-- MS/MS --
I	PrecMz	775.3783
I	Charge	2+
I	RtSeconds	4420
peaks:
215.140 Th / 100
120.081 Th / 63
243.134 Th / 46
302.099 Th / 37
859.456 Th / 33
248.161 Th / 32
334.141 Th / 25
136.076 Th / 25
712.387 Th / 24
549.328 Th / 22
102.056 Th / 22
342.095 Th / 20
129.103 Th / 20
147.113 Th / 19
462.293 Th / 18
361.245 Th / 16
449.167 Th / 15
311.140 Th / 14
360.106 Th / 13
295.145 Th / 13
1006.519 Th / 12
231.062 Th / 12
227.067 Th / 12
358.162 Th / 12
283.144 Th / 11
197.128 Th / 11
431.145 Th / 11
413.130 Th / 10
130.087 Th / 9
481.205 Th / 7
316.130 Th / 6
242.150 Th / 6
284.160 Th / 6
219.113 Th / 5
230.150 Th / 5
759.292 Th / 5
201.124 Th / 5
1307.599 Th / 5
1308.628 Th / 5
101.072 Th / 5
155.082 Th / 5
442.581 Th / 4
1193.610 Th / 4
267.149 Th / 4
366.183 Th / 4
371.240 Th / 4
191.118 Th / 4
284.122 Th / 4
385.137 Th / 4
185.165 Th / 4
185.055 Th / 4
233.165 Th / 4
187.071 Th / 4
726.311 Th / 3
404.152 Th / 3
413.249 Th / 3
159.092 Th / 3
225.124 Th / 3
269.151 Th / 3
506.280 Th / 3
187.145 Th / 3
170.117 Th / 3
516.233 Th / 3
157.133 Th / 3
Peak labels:
147.113: y1 +K
248.161: y2 +T
361.245: y3 +L
462.293: y4 +T
549.328: y5 +S
712.387: y6 +Y
859.456: y7 +F
1006.519: y8 +F
243.134: b2 +IE
358.162: b3 +D
129.103: y1-H2O
130.087: y1-NH3
230.150: y2-H2O
225.124: b2-H2O
215.140: a2
187.071: int. DA
191.118: int. AF-CO
219.113: int. AF
231.062: int. DD
267.149: int. FF-CO
283.144: int. FY-CO
295.145: int. FF
302.099: int. DDA
311.140: int. FY
334.141: int. DAF
342.095: int. EDD-H2O
360.106: int. EDD
366.183: int. AFF
431.145: int. EDDA
449.167: int. DDAF
481.205: int. DAFF
102.056: imm E
120.081: imm F
136.076: imm Y
Putative peptide: IEDDAFFYSTLTK, very strong, 99%
Molecular formula: C72H104N14O24
Theoretical neutral mass: 1548.7348 Da
Precursor mass error: +4.7 ppm
Explained intensity: 83%
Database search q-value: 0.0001
Precursor neutral mass: 1548.742 Da

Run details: Protease: trypsin. Mass spectrometer: Q Exactive.